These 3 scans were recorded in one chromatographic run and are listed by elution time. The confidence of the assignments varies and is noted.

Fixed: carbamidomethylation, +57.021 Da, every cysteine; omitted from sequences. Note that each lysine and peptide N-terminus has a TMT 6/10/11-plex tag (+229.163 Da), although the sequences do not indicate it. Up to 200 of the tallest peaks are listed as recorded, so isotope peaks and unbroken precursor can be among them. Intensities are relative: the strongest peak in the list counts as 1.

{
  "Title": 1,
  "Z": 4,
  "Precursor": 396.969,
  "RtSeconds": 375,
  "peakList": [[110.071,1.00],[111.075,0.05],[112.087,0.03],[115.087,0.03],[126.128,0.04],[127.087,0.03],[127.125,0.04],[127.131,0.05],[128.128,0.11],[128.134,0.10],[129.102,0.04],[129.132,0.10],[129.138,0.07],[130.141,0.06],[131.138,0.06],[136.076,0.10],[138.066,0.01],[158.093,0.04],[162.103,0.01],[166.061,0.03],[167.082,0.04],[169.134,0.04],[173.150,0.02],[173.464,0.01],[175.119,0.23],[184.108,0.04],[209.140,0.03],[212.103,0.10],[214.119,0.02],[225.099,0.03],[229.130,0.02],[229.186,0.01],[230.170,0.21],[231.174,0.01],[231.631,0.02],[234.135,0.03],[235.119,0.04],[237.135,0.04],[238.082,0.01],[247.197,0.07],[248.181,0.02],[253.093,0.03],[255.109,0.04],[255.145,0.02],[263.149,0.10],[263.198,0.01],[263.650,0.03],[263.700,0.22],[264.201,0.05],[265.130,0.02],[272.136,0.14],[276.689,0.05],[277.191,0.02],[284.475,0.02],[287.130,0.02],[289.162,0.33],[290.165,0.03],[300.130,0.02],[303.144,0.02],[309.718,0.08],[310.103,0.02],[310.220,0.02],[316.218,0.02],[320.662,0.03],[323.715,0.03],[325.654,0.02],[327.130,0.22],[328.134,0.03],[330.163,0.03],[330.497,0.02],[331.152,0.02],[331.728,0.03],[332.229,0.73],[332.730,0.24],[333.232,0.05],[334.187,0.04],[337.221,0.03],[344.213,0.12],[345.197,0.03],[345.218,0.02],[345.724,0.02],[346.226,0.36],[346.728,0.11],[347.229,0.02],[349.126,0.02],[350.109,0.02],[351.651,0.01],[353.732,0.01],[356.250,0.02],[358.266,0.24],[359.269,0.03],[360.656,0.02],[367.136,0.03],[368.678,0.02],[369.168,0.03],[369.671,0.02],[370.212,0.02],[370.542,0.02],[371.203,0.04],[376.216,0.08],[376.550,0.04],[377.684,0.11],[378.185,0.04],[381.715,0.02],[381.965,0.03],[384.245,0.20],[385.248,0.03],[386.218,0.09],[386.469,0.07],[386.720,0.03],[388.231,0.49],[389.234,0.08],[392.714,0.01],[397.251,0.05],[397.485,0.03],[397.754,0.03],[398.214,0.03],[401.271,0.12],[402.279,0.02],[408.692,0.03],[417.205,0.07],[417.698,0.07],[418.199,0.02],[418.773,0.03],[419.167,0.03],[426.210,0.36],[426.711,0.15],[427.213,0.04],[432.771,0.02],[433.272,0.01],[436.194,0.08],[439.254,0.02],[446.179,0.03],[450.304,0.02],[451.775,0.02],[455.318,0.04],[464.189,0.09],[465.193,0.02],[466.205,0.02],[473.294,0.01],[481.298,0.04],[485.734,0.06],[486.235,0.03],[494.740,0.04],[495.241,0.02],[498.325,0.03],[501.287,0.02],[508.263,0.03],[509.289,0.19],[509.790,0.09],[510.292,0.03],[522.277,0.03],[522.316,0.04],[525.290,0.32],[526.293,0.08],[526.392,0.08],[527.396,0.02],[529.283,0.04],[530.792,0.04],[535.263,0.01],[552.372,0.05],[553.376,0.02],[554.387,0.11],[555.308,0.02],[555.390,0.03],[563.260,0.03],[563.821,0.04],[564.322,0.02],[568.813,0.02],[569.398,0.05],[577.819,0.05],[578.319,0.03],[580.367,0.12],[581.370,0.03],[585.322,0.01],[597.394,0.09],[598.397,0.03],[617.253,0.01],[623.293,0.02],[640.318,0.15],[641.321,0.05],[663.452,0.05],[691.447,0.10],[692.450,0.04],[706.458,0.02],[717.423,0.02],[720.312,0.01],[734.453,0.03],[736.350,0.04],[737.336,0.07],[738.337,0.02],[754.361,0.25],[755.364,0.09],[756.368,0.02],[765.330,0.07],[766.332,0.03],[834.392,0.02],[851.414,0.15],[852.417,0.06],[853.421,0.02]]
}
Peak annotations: no assignments
Peptide: not identified
Precursor neutral mass: 1583.847 Da

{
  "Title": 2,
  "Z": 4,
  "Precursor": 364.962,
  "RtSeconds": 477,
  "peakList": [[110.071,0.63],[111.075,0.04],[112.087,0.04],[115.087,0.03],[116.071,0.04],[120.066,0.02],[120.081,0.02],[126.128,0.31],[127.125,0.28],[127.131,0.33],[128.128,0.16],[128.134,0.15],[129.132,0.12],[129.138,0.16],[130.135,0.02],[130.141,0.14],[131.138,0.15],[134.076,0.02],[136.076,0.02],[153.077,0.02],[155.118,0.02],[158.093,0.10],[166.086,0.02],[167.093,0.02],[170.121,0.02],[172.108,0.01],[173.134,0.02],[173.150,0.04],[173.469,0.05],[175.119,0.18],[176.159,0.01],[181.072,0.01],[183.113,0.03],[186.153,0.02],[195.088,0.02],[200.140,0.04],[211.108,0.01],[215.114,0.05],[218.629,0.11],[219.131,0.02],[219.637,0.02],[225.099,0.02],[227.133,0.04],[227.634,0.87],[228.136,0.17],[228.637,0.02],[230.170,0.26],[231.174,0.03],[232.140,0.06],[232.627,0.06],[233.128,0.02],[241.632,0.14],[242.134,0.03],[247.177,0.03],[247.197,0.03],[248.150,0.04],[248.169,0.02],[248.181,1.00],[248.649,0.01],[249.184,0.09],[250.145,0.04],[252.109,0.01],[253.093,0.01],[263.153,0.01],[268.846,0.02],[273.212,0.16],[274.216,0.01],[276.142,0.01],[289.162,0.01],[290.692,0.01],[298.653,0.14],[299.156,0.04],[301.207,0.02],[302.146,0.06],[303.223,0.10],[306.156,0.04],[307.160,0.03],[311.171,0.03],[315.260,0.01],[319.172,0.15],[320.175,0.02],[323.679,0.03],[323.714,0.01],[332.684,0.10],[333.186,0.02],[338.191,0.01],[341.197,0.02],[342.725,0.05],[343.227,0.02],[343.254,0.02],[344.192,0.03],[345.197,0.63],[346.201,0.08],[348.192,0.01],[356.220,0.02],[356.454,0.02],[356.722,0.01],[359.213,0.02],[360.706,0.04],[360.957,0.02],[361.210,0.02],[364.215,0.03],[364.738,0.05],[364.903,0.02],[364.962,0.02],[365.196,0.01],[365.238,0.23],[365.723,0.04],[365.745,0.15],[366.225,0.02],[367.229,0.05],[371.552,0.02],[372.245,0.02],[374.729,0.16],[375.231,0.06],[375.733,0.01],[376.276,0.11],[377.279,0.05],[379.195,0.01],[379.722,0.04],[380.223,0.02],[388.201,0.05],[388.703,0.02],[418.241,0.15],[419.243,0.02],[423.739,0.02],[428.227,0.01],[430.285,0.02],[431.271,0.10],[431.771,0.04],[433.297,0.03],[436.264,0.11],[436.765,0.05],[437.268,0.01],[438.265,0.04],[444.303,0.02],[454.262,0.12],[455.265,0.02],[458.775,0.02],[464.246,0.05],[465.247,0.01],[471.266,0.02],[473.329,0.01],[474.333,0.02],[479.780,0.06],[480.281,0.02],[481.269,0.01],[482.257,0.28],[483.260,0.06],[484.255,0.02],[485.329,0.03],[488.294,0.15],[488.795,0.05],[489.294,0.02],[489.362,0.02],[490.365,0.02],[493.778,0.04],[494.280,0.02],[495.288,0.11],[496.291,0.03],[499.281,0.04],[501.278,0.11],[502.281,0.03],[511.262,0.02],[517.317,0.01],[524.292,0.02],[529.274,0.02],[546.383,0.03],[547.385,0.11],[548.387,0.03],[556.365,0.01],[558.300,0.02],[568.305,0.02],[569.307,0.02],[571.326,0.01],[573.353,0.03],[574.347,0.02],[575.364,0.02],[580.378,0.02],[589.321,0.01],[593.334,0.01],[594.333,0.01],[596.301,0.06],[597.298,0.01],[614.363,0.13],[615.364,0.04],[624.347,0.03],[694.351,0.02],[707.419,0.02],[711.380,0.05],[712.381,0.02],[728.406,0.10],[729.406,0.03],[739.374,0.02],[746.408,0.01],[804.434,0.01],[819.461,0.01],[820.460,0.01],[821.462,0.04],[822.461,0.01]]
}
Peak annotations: no assignments
Peptide: unidentified
Precursor neutral mass: 1455.819 Da

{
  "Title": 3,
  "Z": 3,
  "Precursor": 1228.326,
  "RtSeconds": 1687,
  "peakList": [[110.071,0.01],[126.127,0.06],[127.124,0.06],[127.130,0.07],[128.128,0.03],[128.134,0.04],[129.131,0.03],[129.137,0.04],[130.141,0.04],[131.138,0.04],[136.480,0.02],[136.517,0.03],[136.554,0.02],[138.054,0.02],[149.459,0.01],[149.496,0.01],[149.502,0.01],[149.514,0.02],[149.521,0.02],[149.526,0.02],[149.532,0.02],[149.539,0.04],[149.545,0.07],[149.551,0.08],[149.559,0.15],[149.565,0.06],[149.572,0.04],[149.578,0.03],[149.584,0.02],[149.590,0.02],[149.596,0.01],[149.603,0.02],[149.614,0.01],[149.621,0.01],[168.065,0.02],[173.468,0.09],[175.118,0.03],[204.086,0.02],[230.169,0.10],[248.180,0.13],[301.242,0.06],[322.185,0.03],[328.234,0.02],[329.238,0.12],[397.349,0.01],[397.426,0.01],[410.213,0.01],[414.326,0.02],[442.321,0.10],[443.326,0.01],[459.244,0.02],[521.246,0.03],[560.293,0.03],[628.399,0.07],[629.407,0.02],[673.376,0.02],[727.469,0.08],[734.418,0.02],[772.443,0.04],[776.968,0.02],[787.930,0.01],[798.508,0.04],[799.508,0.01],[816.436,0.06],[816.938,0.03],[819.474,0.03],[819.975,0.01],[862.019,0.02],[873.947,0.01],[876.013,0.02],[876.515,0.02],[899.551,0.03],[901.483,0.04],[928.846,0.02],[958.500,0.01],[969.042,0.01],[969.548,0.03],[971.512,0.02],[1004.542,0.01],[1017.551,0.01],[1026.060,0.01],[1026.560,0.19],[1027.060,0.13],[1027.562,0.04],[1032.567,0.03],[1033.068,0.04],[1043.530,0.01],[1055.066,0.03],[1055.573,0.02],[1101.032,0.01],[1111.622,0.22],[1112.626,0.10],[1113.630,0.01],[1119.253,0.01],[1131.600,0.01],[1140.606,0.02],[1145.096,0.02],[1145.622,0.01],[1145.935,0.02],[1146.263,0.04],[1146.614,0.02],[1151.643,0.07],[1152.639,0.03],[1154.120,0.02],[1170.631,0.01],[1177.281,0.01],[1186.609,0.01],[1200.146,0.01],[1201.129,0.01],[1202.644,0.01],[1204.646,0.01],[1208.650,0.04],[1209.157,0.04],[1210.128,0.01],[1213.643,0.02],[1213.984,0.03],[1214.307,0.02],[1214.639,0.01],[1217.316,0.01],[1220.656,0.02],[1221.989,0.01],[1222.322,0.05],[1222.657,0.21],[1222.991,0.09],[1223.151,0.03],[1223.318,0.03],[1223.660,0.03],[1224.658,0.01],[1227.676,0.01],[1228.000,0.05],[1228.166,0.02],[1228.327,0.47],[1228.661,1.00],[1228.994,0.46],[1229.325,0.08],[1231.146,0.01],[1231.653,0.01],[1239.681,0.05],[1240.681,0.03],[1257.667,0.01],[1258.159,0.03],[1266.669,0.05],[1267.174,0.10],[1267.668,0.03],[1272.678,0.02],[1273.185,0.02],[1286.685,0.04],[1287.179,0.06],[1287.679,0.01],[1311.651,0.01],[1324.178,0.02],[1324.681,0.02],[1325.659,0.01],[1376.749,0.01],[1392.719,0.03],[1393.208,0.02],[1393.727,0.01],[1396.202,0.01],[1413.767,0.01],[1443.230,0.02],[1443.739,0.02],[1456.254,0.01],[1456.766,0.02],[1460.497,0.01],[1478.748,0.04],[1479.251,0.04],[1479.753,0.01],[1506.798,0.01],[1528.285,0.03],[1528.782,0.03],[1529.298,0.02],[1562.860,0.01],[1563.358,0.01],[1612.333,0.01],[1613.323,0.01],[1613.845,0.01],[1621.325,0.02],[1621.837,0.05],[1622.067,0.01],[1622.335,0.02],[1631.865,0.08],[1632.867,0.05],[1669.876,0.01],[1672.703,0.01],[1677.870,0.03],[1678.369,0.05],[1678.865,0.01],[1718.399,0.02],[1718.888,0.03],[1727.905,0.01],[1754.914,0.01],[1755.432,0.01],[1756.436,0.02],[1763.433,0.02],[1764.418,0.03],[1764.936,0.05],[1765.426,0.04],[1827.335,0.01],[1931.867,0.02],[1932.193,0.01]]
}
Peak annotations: no assignments
Peptide: no confident match
Precursor neutral mass: 3681.956 Da

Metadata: Taxonomy: Thermochaetoides thermophila. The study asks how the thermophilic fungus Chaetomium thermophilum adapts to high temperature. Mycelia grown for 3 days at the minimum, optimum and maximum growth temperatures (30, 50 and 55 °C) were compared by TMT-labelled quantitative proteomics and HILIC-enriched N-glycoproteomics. Sample details: strain: CGMCC 3.17990; material: mycelium; medium: CCM medium; time: 3 days growth; temperature: 30, 50 and 55 °C mixed in one TMT set; fraction: 15. The digesting enzyme was trypsin. Acquisition details: instrument Q Exactive Plus, fragmentation HCD.